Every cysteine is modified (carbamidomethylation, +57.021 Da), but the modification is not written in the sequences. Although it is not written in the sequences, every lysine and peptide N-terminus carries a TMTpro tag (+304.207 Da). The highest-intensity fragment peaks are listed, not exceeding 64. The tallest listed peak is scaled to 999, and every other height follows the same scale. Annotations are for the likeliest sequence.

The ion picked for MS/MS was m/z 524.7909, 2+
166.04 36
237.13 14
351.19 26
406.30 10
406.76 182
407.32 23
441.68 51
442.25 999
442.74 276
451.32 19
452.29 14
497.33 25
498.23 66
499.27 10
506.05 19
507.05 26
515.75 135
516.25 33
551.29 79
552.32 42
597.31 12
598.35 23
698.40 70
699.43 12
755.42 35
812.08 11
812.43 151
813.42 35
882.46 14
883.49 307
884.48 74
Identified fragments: 166.04 [y1] | 237.13 [y2] | 351.19 [y4] | 498.23 [y5] | 499.27 [y5 isotope] | 515.75 [p-H2O^2] | 551.29 [b2] | 698.40 [b3] | 699.43 [b3 isotope] | 755.42 [b4] | 812.43 [b5] | 813.42 [b5 isotope] | 883.49 [b6] | 884.48 [b6 isotope]
Best candidate: FVFGGAF
Chance of being right: 0.99
Runners-up: n/a
Mods: only the fixed ones | Monoisotopic mass: 1047.5714 Da | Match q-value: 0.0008 | Order not shown by the fragments: F1-V2

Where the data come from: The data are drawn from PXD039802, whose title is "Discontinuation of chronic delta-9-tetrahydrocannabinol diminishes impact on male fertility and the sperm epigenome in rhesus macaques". Sample species: Macaca mulatta. The peptides result from digestion with trypsin. Tandem mass spectra were obtained on Orbitrap Fusion. Fragment masses are of low resolution, good to about 0.5 m/z.